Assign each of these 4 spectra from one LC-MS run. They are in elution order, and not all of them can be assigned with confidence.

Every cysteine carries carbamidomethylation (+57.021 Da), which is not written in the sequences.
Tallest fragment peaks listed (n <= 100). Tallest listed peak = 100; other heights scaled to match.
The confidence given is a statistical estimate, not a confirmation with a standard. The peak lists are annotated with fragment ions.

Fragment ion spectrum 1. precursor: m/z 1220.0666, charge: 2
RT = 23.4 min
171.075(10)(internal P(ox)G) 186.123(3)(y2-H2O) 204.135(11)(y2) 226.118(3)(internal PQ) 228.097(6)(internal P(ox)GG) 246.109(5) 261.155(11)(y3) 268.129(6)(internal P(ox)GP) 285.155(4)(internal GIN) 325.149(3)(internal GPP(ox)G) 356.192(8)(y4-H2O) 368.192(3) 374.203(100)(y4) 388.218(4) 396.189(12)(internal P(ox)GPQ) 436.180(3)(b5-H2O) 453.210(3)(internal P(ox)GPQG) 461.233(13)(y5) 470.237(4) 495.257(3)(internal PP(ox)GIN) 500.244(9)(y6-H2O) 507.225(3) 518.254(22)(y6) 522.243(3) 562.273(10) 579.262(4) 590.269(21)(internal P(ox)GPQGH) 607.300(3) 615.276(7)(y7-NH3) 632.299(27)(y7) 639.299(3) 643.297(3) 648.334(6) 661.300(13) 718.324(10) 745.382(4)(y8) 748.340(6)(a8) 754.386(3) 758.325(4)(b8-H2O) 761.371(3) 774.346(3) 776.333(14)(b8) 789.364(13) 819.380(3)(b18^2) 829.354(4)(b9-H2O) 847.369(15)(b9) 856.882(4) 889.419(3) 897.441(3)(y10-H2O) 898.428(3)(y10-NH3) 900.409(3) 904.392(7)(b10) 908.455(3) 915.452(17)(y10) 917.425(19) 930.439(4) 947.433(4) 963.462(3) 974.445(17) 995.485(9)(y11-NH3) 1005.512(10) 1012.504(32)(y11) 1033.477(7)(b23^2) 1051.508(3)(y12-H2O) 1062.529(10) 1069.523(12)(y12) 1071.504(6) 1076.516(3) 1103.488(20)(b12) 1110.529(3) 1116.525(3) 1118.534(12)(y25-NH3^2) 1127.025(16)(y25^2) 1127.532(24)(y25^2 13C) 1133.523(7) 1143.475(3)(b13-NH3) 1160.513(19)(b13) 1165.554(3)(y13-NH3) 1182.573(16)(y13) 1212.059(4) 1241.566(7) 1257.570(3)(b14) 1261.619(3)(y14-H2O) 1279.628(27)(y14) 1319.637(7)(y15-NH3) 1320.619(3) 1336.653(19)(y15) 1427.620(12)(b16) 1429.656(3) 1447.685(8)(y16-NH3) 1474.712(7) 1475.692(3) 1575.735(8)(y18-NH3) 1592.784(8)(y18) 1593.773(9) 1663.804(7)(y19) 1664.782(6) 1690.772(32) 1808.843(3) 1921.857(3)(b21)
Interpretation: GEP(ox)GPQGHAGAQGPP(ox)GPP(ox)GINGSP(ox)GGK
Match probability: 70%

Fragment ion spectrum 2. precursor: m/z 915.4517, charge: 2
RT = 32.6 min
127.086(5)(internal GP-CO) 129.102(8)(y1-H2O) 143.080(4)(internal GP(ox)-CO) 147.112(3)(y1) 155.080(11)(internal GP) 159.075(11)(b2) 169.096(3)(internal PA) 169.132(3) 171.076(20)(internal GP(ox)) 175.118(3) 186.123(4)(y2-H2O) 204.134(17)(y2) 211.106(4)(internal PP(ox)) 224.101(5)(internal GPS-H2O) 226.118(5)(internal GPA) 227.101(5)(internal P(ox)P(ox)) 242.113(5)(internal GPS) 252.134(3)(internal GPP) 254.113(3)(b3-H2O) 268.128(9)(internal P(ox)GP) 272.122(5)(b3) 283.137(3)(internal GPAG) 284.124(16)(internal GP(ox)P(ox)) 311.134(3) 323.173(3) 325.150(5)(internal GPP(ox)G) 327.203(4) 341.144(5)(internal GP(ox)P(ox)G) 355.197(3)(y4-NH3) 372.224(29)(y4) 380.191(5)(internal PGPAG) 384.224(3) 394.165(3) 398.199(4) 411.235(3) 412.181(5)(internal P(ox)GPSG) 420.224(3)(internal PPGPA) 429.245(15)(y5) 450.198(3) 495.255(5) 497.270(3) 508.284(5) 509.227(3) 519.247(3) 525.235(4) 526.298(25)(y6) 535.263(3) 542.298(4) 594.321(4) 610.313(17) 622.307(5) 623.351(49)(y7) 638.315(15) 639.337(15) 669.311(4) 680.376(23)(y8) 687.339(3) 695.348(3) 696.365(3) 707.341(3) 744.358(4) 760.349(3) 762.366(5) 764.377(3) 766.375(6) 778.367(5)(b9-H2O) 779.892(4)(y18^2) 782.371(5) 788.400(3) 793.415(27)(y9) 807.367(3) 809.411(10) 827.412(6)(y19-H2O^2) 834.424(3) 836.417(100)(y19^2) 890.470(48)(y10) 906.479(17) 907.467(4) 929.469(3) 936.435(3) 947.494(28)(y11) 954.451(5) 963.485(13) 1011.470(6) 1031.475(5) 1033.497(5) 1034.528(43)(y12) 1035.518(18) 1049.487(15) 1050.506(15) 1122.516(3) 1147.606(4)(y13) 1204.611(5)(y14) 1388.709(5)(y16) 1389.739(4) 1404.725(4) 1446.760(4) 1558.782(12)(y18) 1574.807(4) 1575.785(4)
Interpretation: TGP(ox)P(ox)GPSGISGPP(ox)GPPGPAGK
Match probability: 65%
Close rivals: TGP(ox)P(ox)GPSGISGPPGPP(ox)GPAGK (confidence 5%)

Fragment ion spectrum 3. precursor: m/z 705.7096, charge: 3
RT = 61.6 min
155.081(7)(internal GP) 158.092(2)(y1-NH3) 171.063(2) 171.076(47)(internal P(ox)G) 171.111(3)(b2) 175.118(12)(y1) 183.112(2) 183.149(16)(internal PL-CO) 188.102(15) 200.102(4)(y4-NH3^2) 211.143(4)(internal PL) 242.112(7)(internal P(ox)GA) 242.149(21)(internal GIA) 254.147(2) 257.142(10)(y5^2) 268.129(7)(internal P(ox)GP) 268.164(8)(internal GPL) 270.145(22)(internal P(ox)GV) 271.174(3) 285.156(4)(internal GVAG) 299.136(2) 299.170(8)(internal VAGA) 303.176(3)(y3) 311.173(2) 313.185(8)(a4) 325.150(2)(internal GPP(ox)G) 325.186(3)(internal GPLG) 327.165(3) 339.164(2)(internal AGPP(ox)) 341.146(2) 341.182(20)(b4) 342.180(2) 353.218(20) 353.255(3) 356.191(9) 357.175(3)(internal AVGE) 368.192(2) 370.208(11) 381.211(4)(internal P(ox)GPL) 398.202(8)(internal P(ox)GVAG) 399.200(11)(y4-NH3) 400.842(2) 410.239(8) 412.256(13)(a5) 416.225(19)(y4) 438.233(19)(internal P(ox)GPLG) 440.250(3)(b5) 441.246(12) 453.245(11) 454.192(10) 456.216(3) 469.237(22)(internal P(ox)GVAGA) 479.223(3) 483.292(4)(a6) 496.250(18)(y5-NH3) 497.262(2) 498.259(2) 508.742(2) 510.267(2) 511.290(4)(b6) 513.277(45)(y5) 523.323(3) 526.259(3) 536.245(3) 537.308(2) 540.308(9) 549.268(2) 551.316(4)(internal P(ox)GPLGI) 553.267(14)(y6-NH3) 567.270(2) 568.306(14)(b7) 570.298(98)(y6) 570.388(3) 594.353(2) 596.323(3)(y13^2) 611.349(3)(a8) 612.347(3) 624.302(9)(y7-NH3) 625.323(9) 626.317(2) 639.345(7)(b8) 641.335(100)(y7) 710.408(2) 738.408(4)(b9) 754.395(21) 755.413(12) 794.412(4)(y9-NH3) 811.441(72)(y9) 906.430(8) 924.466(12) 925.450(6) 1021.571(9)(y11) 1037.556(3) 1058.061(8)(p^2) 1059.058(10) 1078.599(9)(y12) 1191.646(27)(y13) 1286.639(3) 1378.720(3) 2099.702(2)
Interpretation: GLP(ox)GVAGAVGEP(ox)GPLGIAGPP(ox)GAR
Match probability: 60%

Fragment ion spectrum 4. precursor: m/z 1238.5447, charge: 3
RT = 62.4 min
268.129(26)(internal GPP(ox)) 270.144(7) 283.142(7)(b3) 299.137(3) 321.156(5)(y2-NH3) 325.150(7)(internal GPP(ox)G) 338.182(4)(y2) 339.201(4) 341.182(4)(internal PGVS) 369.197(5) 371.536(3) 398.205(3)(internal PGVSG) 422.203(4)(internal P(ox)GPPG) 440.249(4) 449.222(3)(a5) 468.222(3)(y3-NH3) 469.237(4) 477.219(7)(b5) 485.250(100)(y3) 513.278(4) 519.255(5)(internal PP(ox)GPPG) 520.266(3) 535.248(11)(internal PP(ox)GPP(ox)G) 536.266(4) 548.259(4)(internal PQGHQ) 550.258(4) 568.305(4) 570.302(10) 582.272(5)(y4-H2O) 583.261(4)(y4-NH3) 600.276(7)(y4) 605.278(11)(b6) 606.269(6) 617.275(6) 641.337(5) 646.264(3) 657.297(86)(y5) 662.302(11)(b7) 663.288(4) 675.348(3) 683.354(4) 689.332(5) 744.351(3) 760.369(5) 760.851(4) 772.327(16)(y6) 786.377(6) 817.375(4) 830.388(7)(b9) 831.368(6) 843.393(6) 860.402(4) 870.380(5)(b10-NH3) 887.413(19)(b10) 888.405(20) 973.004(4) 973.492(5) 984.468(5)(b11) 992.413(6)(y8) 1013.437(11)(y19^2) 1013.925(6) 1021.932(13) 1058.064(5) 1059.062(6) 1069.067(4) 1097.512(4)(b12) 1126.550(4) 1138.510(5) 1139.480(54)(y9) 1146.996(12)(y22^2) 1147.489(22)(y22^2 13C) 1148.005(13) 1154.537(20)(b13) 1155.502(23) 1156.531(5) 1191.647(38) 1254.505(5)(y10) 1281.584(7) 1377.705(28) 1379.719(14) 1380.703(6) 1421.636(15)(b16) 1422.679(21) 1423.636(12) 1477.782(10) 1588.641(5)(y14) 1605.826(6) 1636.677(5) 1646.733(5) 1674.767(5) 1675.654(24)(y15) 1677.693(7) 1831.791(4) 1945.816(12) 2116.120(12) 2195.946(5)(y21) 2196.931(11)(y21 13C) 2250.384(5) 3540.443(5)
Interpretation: GPQGHQGPAGPP(ox)GPP(ox)GPP(ox)GPPGVSGGGYDFGYDGDFYR
Match probability: 70%

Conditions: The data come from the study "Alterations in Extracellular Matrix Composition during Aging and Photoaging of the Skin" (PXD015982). Sample source (organism): Homo sapiens. Cryo-milled skin was extracted step-wise into a cellular fraction (NaCl/CHAPS), a soluble ECM fraction (chaotrope) and an insoluble ECM fraction (CNBr digest). Each fraction was digested by FASP with trypsin and analysed by nanoLC C18 120-min gradient on an LTQ Orbitrap Velos with top-20 CID. Sample conditions: material: skin, hip; extract: insoluble ECM fraction (CNBr digest). The peptides come from proteins digested with trypsin. The measurements used LTQ Orbitrap Velos as the mass spectrometer and HCD for fragmentation.